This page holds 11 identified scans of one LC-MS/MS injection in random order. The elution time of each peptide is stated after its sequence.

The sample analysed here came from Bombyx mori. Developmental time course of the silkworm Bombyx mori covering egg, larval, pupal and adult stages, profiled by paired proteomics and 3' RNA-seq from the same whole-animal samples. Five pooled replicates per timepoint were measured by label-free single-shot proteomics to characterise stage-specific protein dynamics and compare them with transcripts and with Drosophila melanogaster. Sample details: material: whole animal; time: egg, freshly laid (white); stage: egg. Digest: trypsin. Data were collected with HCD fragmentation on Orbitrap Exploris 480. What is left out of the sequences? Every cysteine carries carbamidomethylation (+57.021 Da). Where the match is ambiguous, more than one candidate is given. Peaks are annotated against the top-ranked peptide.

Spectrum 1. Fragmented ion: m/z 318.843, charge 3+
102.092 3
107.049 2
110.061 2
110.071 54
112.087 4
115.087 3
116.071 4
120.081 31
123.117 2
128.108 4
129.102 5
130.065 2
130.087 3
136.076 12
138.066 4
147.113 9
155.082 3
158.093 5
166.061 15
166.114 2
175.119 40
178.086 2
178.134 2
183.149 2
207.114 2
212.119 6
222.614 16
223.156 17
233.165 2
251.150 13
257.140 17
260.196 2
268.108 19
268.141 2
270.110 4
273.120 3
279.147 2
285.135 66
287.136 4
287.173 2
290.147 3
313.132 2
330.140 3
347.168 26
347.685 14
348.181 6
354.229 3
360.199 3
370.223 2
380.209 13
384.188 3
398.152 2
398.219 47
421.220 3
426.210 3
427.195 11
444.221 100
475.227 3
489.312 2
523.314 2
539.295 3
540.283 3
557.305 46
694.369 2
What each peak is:
y1+ 175.119
y2+ 290.147
y3+ 347.168
y4+ 444.221
y4++ 222.614
y5+ 557.305
y6+ 694.369
y6++ 347.685
y7++ 421.220
b3+ 398.219
y1-NH3+ 158.093
y2-NH3+ 273.120
y3-NH3+ 330.140
y4-H2O+ 426.210
y4-NH3+ 427.195
y5-H2O+ 539.295
y5-NH3+ 540.283
b3-H2O+ 380.209
a2+ 233.165
a3+ 370.223
internal-PG 155.082
internal-HL-CO 223.156
internal-HL 251.150
internal-FH-CO 257.140
internal-PGD 270.110
internal-FH 285.135
imm. H 110.071
imm. R-NH3 112.087
imm. F 120.081
Candidate peptides: {"LFHLPGDR": "99%"}
Elution time: 62.9 minutes

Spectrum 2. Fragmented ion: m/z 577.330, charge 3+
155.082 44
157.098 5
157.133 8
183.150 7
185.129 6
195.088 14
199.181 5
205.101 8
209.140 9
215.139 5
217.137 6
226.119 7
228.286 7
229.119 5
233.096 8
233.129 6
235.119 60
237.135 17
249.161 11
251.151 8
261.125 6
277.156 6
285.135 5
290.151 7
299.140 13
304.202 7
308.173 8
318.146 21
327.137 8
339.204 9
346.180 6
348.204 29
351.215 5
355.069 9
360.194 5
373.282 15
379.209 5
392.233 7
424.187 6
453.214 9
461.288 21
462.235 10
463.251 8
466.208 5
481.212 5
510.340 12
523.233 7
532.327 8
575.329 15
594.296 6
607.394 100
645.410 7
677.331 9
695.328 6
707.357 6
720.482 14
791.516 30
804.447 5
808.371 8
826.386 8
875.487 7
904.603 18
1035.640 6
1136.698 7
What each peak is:
y3+ 373.282
y4+ 510.340
y5+ 607.394
y5++ 304.202
y6+ 720.482
y7+ 791.516
y8+ 904.603
y9+ 1035.640
y10+ 1136.698
b2+ 155.082
b3+ 318.146
b4+ 481.212
b5+ 594.296
b7+ 826.386
b6-H2O+ 677.331
b7-H2O+ 808.371
a3+ 290.151
a4+ 453.214
internal-LA-CO 157.133
internal-LA 185.129
internal-TM-CO 205.101
internal-LT 215.139
internal-TM 233.096
internal-PY-CO 233.129
internal-PH 235.119
internal-YL-CO 249.161
internal-HL 251.151
internal-PY 261.125
internal-YL 277.156
internal-YY-CO 299.140
internal-YY 327.137
internal-LTM 346.180
internal-IPH 348.204
internal-PYY 424.187
internal-IPHL 461.288
Candidate peptides: {"GPYYLTMLAIPHLIK": "99%"}
Probably co-isolated: HVPQLIDAFALGHFY (3+), giving b2+ 237.135, y3+ 466.208, y4+ 523.233, b5+ 575.329, y6+ 707.357
Elution time: 112.0 minutes

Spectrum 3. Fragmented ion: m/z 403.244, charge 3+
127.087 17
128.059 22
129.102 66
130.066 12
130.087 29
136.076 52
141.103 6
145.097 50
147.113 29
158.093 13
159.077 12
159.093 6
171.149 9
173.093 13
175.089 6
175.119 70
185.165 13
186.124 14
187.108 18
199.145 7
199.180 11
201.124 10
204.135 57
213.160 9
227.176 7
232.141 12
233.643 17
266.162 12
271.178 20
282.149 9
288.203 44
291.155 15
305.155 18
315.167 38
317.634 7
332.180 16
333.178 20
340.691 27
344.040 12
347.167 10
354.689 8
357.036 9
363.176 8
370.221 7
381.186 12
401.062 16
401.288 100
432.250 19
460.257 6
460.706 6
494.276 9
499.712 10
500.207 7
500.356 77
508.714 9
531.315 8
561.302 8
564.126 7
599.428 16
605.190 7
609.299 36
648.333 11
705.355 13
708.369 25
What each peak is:
y1+ 175.119
y2+ 288.203
y3+ 401.288
y4+ 500.356
y5+ 599.428
b2+ 266.162
b3+ 381.186
b4+ 494.276
b5+ 609.299
b5++ 305.155
b6+ 708.369
b6++ 354.689
y1-NH3+ 158.093
y2-NH3+ 271.178
b3-H2O+ 363.176
Candidate peptides: {"HKDIDVVIIR": "99%"}
Elution time: 58.5 minutes

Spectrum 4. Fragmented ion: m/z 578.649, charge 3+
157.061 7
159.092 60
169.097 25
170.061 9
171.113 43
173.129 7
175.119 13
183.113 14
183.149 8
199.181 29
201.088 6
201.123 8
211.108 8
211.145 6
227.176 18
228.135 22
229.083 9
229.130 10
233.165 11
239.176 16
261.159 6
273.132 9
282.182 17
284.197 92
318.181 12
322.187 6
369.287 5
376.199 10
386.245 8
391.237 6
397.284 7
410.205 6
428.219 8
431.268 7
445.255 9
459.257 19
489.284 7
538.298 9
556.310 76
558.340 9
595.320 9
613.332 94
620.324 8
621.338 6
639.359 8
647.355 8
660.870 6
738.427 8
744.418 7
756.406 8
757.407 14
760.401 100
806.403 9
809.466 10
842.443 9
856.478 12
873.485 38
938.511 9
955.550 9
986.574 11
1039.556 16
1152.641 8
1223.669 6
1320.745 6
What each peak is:
y5+ 639.359
y6+ 738.427
y7+ 809.466
y8+ 938.511
y9+ 1039.556
y10+ 1152.641
y11+ 1223.669
y12++ 660.870
b2+ 228.135
b2-NH3+ 211.108
imm. W 159.092
Candidate peptides: {"INWPALTEAVQNHIK": "99%"}
Probably co-isolated: GILLFGPPGTGK (2+), giving b2+ 171.113, b3+ 284.197, b4+ 397.284, y5+ 459.257, y6+ 556.310, y7+ 613.332, y8+ 760.401, y9+ 873.485, y10+ 986.574
Elution time: 98.7 minutes

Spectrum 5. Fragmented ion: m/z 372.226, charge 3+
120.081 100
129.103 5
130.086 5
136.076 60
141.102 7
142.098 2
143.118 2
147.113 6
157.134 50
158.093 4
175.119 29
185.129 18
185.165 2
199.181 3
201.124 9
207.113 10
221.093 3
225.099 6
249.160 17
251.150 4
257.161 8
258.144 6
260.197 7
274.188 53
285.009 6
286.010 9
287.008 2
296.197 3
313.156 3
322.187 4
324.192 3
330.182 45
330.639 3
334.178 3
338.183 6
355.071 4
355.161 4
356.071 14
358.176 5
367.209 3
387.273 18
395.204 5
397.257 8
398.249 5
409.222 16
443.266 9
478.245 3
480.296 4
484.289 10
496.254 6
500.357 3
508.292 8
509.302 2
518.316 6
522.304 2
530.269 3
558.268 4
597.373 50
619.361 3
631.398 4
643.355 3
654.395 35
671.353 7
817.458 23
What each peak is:
y1+ 147.113
y2+ 260.197
y3+ 397.257
y4+ 484.289
y5+ 597.373
y6+ 654.395
y7+ 817.458
b2+ 185.129
y1-H2O+ 129.103
y1-NH3+ 130.086
b4-H2O+ 443.266
a2+ 157.134
internal-GLS 258.144
internal-LYG 334.178
internal-LSH 338.183
internal-GLSH 395.204
imm. Y 136.076
Candidate peptides: {"LALYGLSHLK": "99%"}
Elution time: 77.0 minutes

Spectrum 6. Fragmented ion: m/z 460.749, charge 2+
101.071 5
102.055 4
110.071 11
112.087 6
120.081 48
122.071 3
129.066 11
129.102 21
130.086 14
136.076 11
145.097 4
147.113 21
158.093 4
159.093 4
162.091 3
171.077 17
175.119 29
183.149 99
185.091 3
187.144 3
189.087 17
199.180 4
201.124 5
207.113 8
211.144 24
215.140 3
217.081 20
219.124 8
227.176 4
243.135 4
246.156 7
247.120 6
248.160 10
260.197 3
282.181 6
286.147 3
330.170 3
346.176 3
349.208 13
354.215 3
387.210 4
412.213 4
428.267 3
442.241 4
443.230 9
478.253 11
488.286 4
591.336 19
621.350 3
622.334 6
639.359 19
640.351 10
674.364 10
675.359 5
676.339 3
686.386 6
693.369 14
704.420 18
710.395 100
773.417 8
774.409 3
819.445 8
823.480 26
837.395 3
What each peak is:
y1+ 147.113
y2+ 248.160
y3+ 349.208
y4+ 478.253
y5+ 591.336
y6+ 704.420
y7+ 819.445
b2+ 217.081
b3+ 330.170
y1-H2O+ 129.102
y1-NH3+ 130.086
a2+ 189.087
imm. E 102.055
Candidate peptides: {"TDLLETTK": "99%"}
Elution time: 49.3 minutes

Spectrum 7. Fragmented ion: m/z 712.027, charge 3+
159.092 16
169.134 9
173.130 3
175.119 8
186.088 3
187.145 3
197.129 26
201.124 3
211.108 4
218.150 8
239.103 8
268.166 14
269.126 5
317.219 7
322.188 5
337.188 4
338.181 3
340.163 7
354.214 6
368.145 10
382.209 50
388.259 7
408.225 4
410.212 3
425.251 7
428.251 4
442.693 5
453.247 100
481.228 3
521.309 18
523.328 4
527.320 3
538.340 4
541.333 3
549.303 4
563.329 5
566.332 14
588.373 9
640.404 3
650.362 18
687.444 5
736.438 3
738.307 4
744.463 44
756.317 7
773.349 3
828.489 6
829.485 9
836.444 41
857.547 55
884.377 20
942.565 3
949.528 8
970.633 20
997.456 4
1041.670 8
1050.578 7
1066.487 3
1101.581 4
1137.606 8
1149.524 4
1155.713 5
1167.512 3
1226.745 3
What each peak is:
y1+ 175.119
y2+ 322.188
y4+ 563.329
y5+ 650.362
y6+ 836.444
y7+ 949.528
y8+ 1050.578
y9+ 1137.606
b2+ 201.124
b3+ 338.181
b7+ 756.317
b8+ 884.377
b8++ 442.693
b9+ 997.456
y6-NH3++ 410.212
b7-H2O+ 738.307
b10-H2O+ 1066.487
a2+ 173.130
imm. W 159.092
Candidate peptides: {"SLHDSSEQLSTIWSQLFR": "99%"}
Elution time: 113.3 minutes

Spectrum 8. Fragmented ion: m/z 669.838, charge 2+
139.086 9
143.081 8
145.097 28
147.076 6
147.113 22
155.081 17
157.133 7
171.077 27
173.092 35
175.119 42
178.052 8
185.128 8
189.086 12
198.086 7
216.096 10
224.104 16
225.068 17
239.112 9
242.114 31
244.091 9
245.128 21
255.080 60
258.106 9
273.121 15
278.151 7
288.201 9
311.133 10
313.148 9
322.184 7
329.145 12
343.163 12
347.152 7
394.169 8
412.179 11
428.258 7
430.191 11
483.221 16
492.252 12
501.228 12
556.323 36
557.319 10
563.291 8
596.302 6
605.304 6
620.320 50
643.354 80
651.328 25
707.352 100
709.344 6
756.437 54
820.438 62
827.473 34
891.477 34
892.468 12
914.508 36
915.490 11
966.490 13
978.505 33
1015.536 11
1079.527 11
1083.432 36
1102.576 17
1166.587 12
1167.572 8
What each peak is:
y1+ 175.119
y2+ 288.201
y5+ 563.291
y6+ 620.320
y7+ 707.352
y8+ 820.438
y9+ 891.477
y10+ 978.505
y12+ 1166.587
b2+ 173.092
y6-CH4SO+ 556.323
y7-CH4SO+ 643.354
y8-CH4SO+ 756.437
y9-CH4SO+ 827.473
y10-CH4SO+ 914.508
b2-H2O+ 155.081
b3-H2O+ 242.114
b4-H2O+ 343.163
b5-H2O+ 430.191
b6-H2O+ 501.228
a2+ 145.097
internal-SGA-H2O 198.086
internal-SGA 216.096
internal-SGAG 273.121
Candidate peptides: {"ATSTSALSGAGM[Oxidation]LR": "99%"}
Elution time: 52.0 minutes

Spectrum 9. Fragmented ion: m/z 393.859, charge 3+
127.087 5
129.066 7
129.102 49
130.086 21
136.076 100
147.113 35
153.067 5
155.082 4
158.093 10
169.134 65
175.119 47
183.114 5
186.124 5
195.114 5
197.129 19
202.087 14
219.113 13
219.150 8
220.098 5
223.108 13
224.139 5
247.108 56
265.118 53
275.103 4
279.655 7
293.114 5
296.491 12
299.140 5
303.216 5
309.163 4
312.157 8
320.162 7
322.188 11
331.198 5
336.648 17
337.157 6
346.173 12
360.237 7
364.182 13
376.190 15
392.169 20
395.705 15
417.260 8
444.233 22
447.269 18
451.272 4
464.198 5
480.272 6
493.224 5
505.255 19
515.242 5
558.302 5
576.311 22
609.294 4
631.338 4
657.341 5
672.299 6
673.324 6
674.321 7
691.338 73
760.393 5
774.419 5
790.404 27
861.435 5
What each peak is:
y1+ 175.119
y2+ 303.216
y3+ 360.237
y4+ 447.269
y4++ 224.139
y5+ 576.311
y6+ 691.338
y6++ 346.173
y7+ 790.404
y7++ 395.705
y8++ 444.233
y8+++ 296.491
b2+ 293.114
y1-NH3+ 158.093
y5-H2O+ 558.302
y5-H2O++ 279.655
y6-H2O+ 673.324
y6-NH3+ 674.321
b2-H2O+ 275.103
a2+ 265.118
internal-PV-CO 169.134
internal-GK 186.124
internal-PV 197.129
internal-PVD 312.157
imm. Y 136.076
Candidate peptides: {"EYPVDESGKR": "99%"}
Elution time: 28.2 minutes

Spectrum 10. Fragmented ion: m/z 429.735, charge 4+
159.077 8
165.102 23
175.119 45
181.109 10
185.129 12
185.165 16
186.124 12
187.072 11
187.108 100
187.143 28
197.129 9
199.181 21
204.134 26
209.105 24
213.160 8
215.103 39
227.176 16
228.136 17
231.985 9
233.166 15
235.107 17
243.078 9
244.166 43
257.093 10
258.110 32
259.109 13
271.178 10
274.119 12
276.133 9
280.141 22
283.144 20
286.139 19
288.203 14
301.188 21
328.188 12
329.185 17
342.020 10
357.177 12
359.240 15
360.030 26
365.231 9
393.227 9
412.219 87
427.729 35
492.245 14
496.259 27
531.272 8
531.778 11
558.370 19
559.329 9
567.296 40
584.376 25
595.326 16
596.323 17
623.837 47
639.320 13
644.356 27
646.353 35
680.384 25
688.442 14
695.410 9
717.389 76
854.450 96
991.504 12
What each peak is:
y1+ 175.119
y2+ 288.203
y3+ 359.240
y5+ 559.329
y6+ 646.353
y7+ 717.389
y8+ 854.450
y8++ 427.729
y9+ 991.504
y9++ 496.259
y10++ 531.778
y11++ 567.296
y12++ 623.837
y13++ 680.384
b3+ 258.110
b4+ 357.177
y2-NH3+ 271.178
a4+ 329.185
internal-AAH 280.141
internal-ADV 286.139
internal-DVL 328.188
internal-LAAH 393.227
Candidate peptides: {"AADVLLAAHHASEAALR": "99%"}
Elution time: 65.9 minutes

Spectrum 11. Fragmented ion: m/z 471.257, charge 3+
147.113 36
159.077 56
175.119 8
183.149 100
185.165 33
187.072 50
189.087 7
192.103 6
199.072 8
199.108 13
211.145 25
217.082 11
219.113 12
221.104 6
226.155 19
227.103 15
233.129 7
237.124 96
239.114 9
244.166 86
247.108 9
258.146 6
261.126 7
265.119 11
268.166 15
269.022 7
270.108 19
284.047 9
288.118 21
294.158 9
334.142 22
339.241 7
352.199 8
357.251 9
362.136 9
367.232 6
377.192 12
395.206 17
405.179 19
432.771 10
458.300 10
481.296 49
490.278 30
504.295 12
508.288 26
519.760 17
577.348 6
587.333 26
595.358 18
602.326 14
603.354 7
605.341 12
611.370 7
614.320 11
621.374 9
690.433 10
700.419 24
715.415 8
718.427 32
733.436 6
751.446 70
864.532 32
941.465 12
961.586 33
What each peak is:
y1+ 147.113
y2+ 244.166
y3+ 357.251
y4+ 458.300
y5+ 595.358
y7+ 751.446
y8+ 864.532
y8++ 432.771
y9+ 961.586
y9++ 481.296
b2+ 187.072
b3+ 288.118
y2-H2O+ 226.155
y3-H2O+ 339.241
y5-H2O+ 577.348
y7-H2O+ 733.436
b3-H2O+ 270.108
a2+ 159.077
internal-PIG 268.166
internal-GVH 294.158
internal-HTL 352.199
internal-GVHT 395.206
internal-PIGVH 504.295
internal-PIGVHT 605.341
Candidate peptides: {"ADTYPIGVHTLPK": "99%"}
Elution time: 65.9 minutes